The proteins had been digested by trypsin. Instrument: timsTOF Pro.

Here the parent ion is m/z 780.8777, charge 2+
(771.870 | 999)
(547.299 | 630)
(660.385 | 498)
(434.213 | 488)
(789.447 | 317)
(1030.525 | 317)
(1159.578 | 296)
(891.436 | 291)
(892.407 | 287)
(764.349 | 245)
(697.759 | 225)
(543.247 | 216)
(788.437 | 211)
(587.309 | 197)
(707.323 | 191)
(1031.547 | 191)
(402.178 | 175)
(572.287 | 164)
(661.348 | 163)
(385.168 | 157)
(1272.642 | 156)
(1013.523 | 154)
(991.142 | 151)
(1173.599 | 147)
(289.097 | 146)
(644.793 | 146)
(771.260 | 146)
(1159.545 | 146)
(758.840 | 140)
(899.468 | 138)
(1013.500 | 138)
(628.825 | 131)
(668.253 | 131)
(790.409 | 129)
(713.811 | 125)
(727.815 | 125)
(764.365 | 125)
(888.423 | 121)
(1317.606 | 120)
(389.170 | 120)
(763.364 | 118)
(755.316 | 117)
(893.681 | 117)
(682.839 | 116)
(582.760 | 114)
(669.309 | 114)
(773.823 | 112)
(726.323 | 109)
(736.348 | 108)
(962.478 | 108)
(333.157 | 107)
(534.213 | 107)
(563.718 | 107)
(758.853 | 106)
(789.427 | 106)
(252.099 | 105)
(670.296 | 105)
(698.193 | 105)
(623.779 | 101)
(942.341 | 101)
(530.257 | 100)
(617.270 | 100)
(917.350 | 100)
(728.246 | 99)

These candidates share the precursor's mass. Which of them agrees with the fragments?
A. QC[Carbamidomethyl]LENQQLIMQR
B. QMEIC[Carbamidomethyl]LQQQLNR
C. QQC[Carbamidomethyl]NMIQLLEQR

Best fit: A

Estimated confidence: 0.99
Ions assigned: 289.097 = b2+, 402.178 = b3+, 434.213 = y3+, 547.299 = y4+, 660.385 = y5+, 755.316 = b6-H2O+, 771.870 = prec-H2O++, 788.437 = y6+, 899.468 = y7-NH3+, 1013.523 = y8-NH3+, 1030.525 = y8+, 1159.578 = y9+, 1272.642 = y10+